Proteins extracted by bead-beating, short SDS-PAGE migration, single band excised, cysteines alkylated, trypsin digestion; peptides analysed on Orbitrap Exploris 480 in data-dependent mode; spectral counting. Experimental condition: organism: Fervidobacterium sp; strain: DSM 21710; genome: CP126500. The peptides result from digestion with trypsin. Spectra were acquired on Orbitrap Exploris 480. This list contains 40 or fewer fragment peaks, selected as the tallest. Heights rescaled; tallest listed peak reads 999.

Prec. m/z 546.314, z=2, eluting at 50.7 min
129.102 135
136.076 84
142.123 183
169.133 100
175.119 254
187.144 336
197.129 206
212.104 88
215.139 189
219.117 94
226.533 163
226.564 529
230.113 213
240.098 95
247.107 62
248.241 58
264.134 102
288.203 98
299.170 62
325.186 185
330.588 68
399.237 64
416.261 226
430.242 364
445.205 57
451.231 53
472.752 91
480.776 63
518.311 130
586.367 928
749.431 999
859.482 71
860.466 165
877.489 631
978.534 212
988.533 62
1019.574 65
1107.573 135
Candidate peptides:
1) LTQYGLQLR	leaning
2) LTQYGIQLR	doubtful
Neutral mass: 1090.613 Da
Fragment annotation under the best match: {"175.12": "y1 +R", "288.20": "y2 +L", "416.26": "y3 +Q", "586.37": "y5 +GL", "749.43": "y6 +Y", "877.49": "y7 +Q", "978.53": "y8 +T", "215.14": "b2 +LT", "399.24": "y3-NH3", "860.47": "y7-NH3", "197.13": "b2-H2O", "325.19": "b3-H2O", "187.14": "a2", "212.10": "internal TQ-H2O", "230.11": "internal TQ", "299.17": "internal GLQ", "136.08": "Y immonium"}